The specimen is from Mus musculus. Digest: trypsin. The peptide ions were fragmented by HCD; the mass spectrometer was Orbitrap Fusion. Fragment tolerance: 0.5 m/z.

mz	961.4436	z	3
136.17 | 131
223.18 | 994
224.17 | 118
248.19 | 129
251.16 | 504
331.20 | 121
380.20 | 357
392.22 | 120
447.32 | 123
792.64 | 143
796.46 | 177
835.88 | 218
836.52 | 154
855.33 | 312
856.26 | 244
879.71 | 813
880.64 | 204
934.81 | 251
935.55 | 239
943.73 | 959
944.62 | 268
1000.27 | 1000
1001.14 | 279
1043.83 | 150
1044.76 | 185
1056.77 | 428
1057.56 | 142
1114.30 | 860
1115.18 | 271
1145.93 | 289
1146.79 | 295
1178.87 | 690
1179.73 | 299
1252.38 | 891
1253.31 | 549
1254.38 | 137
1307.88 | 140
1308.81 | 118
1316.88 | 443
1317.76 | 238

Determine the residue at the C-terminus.
K, lysine.

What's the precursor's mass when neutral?
A neutral mass of 2881.309 Da follows from (m/z − 1.00728) × 3.

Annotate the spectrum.
136.17 -> imm(Y), 223.18 -> a2, 248.19 -> y2, 251.16 -> b2, 380.20 -> b3, 447.32 -> y4, 792.64 -> y13++, 796.46 -> y6, 835.88 -> y14++, 879.71 -> y15++, 943.73 -> y16++, 1000.27 -> y17++, 1043.83 -> b18++, 1056.77 -> y18++, 1114.30 -> y19++, 1178.87 -> y20++, 1252.38 -> y21++, 1307.88 -> y22-H2O++, 1316.88 -> y22++

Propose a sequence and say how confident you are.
{"SYEFEDLLQSSSENSRVDWYAQTK": "99%"}

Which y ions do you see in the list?
y2, y4, y6, y13, y14, y15, y16, y17, y18, y19, y20, y21 and y22.